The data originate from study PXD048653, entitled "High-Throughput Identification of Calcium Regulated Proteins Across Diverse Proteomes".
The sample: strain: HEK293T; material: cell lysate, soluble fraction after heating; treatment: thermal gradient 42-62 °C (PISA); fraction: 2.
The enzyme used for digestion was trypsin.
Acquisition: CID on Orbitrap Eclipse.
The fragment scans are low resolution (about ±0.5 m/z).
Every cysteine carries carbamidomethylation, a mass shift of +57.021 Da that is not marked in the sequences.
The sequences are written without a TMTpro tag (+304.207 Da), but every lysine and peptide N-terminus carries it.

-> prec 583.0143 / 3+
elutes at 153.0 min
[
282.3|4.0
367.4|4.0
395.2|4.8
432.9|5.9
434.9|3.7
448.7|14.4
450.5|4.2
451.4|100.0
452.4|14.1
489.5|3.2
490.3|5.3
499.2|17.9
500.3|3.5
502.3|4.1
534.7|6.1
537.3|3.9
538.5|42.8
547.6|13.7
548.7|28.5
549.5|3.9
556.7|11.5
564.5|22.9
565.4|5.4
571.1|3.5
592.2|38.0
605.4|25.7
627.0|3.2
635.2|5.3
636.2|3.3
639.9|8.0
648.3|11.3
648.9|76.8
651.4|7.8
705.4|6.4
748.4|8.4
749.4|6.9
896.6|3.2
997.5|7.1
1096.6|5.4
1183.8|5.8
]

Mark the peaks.
y1 (451.4), y2 (564.5), y3 (651.4), b4^2 (434.9), b6 (1096.6), b6^2 (548.7), b7 (1183.8), b7^2 (592.2), b8^2 (648.9), y2-17 (547.6), b8-18^2 (639.9), y1 13C (452.4), y2 13C (565.4)

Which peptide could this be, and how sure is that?
IYWTDISLK - probable

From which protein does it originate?
Low-density lipoprotein receptor-related protein 6 (LRP6, O75581), residues 676 to 684.

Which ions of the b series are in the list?
b4, b6, b7 and b8.

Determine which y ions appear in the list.
y1, y2 and y3.

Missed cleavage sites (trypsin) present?
None present.